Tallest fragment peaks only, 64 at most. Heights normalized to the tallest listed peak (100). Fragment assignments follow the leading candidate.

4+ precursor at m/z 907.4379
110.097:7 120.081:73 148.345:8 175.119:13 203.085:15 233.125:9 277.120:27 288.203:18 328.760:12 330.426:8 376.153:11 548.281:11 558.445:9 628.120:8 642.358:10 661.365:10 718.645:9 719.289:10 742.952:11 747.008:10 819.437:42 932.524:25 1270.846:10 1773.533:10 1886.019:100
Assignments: 175.119 is y1, 288.203 is y2, 548.281 is y4, 661.365 is y5, 819.437 is y7, 932.524 is y8, 1886.019 is y16, 719.289 is b7, 277.120 is int. EF, 120.081 is imm. F
Possible sequences:
  QDTADSTPYDEEFEIPYRPNLNVISALMEIR | 0.90
Modifications: none
Elemental formula: C159H244N40O55S
Calculated mass: 3625.7246 Da
Explained intensity: 69%
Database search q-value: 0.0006
From protein: Succinate dehydrogenase iron-sulfur subunit (sdhB, P08066)
Neutral mass: 3625.722 Da
Residues the ladder does not order: Q1-T7, P8-I15, P16-V23, S25-A26, M28-E29

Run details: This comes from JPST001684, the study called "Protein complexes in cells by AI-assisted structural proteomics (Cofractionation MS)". Taxon: Bacillus subtilis subsp. subtilis str. 168. The sample: strain: 168. Proteolysis: trypsin. For these measurements the instrument was Q Exactive.